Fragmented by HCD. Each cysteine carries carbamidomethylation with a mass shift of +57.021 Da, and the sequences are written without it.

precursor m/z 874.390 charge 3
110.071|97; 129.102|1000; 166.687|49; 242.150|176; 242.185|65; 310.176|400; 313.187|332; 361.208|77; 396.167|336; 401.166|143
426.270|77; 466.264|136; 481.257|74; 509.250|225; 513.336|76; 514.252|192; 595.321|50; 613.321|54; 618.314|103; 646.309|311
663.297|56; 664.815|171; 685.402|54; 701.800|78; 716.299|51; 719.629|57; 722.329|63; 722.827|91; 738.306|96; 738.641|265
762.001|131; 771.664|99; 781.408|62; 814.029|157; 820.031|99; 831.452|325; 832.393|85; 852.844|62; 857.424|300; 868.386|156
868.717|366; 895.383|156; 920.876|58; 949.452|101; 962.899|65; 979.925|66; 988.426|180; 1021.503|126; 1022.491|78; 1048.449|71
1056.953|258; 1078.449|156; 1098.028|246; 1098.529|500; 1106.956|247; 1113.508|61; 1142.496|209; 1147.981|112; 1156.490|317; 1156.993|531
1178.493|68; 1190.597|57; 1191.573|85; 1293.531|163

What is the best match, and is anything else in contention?
(pyro)-QFHLHWGSSDDHGSEHTVDGVKY (99%)

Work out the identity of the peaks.
110.071  Imm-H
310.176  y2
396.167  b3
466.264  y4
481.257  a4
509.250  b4
618.314  a5
646.309  b5
664.815  y12(2+)
722.329  y13(2+)
722.827  y13(2+) M+1
781.408  y7
832.393  b6
868.386  parent-18(3+)
868.717  parent-17(3+)
895.383  y17(2+)
920.876  b16(2+)
988.426  y18(2+)
1048.449  y19-17(2+)
1056.953  y19(2+)
1078.449  b19(2+)
1106.956  b20(2+)
1147.981  b21-17(2+)
1156.490  b21(2+)
1156.993  b21(2+) M+1
1178.493  b10
1191.573  y11
1293.531  b11

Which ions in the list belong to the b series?
b3, b4, b5, b6, b10, b11, b16, b19, b20 and b21.